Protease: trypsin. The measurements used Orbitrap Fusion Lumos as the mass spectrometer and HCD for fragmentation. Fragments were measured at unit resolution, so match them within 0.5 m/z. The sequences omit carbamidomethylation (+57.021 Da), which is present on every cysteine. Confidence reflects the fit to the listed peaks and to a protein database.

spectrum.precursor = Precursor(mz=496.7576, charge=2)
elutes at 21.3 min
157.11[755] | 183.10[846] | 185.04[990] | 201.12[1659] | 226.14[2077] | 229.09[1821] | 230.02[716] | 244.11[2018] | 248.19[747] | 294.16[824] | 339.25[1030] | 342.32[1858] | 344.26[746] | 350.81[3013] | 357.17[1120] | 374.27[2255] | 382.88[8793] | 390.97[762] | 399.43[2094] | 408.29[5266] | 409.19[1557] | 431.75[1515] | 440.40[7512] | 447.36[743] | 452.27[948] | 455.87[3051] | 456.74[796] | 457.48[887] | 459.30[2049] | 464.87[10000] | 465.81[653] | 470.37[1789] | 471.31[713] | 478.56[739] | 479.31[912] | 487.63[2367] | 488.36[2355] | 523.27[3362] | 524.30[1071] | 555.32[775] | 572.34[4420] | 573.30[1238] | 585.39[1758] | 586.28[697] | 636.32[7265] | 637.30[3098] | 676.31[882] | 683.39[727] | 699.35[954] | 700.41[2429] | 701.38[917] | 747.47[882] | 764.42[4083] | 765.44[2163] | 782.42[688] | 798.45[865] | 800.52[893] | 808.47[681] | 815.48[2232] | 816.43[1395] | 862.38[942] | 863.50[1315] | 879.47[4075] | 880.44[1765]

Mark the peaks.
294.16 y2, 408.29 y3, 523.27 y4, 636.32 y5, 764.42 y6, 382.88 y6^2, 879.47 y7, 440.40 y7^2, 229.09 b2, 357.17 b3, 470.37 b4, 585.39 b5, 699.35 b6, 339.25 b3-H2O, 452.27 b4-H2O, 201.12 a2, 409.19 y3 M+1, 471.31 b4 M+1, 524.30 y4 M+1, 586.28 b5 M+1, 637.30 y5 M+1, 765.44 y6 M+1, 880.44 y7 M+1

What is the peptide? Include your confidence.
LDKLDNM(+15.99)K
Assignment confidence: 99%
Close rivals: none